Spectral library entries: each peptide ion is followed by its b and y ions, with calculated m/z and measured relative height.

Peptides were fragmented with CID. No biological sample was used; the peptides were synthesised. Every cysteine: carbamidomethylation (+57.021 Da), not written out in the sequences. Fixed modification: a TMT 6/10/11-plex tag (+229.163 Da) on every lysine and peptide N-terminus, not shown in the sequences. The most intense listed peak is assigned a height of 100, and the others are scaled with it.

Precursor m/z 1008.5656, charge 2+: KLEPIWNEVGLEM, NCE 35
peak 587.43 I=10 <b1>
peak 613.39 I=6 <b6 2+>
peak 670.41 I=16 <b7 2+>
peak 700.51 I=4 <b2>
peak 734.93 I=65 <b8 2+>
peak 784.47 I=59 <b9 2+>
peak 812.98 I=86 <b10 2+>
peak 829.55 I=27 <b3>
peak 869.52 I=51 <b11 2+>
peak 926.61 I=100 <b4>
peak 934.04 I=84 <b12 2+>
peak 977.44 I=71 <y8>
peak 1039.69 I=14 <b5>
peak 1187.58 I=4 <y10>
peak 1225.77 I=10 <b6>
peak 1339.81 I=4 <b7>
peak 1468.86 I=6 <b8>
peak 1567.92 I=2 <b9>

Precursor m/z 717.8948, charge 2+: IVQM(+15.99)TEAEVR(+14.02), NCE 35
peak 288.20 I=100 <y2>
peak 343.25 I=30 <b1>
peak 417.25 I=2 <y3>
peak 442.32 I=28 <b2>
peak 488.28 I=28 <y4>
peak 570.38 I=21 <b3>
peak 617.33 I=6 <y5>
peak 818.46 I=5 <b5>
peak 865.41 I=9 <y7>
peak 947.51 I=29 <b6>
peak 993.47 I=19 <y8>
peak 1018.54 I=6 <b7>
peak 1092.54 I=33 <y9>
peak 1147.59 I=94 <b8>
peak 1246.66 I=17 <b9>

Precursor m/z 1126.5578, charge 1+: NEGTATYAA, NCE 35
peak 344.21 I=3 <b1>
peak 473.26 I=17 <b2>
peak 530.28 I=6 <b3>
peak 631.32 I=18 <b4>
peak 702.36 I=38 <b5>
peak 803.41 I=53 <b6>
peak 966.47 I=83 <b7>
peak 1037.51 I=100 <b8>